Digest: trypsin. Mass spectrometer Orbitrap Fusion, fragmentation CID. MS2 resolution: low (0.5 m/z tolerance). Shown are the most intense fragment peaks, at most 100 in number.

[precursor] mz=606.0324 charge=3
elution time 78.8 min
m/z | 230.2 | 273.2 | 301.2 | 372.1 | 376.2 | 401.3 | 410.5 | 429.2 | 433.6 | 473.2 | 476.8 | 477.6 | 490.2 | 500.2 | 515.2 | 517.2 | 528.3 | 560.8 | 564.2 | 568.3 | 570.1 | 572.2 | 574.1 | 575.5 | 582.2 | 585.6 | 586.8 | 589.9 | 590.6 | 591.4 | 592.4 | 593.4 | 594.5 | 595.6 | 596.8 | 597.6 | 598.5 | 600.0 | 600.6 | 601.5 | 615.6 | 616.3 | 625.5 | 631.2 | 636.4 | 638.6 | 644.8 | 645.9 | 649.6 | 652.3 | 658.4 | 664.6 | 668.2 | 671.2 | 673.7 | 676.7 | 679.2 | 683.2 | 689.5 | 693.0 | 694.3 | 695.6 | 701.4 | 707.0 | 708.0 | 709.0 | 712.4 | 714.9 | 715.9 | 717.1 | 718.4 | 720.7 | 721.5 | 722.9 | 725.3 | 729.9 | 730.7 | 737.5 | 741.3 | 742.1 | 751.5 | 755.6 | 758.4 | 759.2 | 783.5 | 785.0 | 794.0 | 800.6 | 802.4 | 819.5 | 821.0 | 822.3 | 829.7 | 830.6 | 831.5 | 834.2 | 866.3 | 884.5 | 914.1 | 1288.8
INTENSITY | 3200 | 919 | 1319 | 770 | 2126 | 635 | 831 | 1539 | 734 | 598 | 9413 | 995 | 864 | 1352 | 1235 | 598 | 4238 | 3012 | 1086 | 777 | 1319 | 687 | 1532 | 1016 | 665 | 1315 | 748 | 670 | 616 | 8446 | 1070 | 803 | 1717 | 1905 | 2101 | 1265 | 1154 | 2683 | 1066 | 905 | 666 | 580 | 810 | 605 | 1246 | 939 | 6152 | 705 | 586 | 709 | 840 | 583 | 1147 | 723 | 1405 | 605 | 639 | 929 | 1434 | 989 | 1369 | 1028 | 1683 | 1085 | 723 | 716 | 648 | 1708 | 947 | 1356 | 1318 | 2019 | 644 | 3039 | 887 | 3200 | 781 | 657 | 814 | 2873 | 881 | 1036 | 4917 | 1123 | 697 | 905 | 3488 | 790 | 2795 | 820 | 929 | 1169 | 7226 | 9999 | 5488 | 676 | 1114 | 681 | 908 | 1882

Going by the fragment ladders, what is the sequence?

The precursor at m/z 606.0324, charge 3+, has a neutral mass of 1815.075 Da.

y ladder, read from the C-terminal end, beginning with water plus a proton (19.018):
y1 376.2: +357.2 = K(+229.16)
y3 718.4: +342.2 = a mass that would fit R + W
y4 819.5: +101.1 = T
y 1288.8: +469.3 = an unassigned stretch
Last y ion to MH+: 527.3 = an unassigned stretch

b series, reading in from the N-terminus, initial value a proton (1.007):
b1 301.2: +300.2 = A with the terminal +229.16
b2 372.1: +70.9 = A
b3 429.2: +57.1 = G
b4 528.3: +99.1 = V
b5 625.5: +97.2 = P
b6 712.4: +86.9 = S
b7 783.5: +71.1 = A
b8 884.5: +101.0 = T

Given the precursor mass, the b ion at 884.5 and the y ion at 819.5 break bonds that are 113.1 apart: L/I

From these steps alone: (+229.16)-AAGVPSATLT<gap 342.2>K(+229.16). Each L may be isoleucine.

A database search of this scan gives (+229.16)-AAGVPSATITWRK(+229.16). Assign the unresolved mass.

342.2 = WR (calculated 342.180)
Total: 1815.077 Da calculated, 1815.075 Da from the precursor.

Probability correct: 99%
Fragment annotation:
y1 376.2
y3 718.4
y4 819.5
y4 2+ 410.5
y6 2+ 517.2
y8 2+ 596.8
y9 1288.8
y9 2+ 644.8
y11 2+ 722.9
y12 2+ 758.4
b1 301.2
b2 372.1
b3 429.2
b4 528.3
b5 625.5
b6 712.4
b7 783.5
b8 884.5
b12 2+ 720.7
y2-NH3 515.2
y3-NH3 701.4
y4-NH3 802.4
a1 273.2
a3 401.3
y10 2+ or b6-H2O 694.3